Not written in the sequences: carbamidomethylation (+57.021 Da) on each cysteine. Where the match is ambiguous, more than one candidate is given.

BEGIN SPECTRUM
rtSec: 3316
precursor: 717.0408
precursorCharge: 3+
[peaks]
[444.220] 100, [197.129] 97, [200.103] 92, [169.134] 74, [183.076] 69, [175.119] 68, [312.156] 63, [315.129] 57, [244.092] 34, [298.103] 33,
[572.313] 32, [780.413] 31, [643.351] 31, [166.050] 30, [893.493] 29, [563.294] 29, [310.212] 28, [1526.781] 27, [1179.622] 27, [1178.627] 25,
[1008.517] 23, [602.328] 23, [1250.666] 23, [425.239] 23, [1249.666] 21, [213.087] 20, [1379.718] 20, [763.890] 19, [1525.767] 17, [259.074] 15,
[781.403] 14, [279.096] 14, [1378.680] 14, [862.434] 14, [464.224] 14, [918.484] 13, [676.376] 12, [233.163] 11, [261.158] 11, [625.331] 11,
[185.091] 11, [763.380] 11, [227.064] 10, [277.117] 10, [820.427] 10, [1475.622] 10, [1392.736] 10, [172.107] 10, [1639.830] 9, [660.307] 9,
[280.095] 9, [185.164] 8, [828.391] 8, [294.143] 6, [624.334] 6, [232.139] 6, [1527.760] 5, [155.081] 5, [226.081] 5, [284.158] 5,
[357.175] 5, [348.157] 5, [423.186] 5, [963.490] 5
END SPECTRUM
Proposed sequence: AQDPVIFEAGIDLHAKPGDR
Assignment confidence: very strong
Molecular formula: C95H149N27O30 | Precursor mass error: +2.0 ppm | Bond coverage: 12 of 19 | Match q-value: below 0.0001
Fragment matches:
- 175.119: y(1)
- 444.220: y(4)
- 572.313: y(5)
- 643.351: y(6)
- 780.413: y(7)
- 893.493: y(8)
- 1008.517: y(9)
- 1178.627: y(11)
- 1249.666: y(12)
- 625.331: y(12)++
- 1525.767: y(14)
- 763.380: y(14)++
- 200.103: b(2)
- 315.129: b(3)
- 624.334: b(6)
- 183.076: b(2)-NH3
- 298.103: b(3)-NH3
- 172.107: a(2)
- 155.081: int(PG)
- 169.134: int(PV-CO)
- 185.091: int(DP-CO)
- 197.129: int(PV)
- 213.087: int(DP)
- 233.163: int(IF-CO)
- 244.092: int(QD)
- 261.158: int(IF)
- 277.117: int(FE)
- 310.212: int(PVI)
- 312.156: int(DPV)
- 348.157: int(FEA)
- 357.175: int(AGID)
- 425.239: int(DPVI)
- 1179.622: y(11) isotope
- 1250.666: y(12) isotope
- 1526.781: y(14) isotope

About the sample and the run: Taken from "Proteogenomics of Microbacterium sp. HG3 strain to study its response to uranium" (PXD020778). Origin (species): Microbacterium sp. Sample conditions: strain: HG3. Proteins were digested with trypsin. Acquired on Q Exactive HF.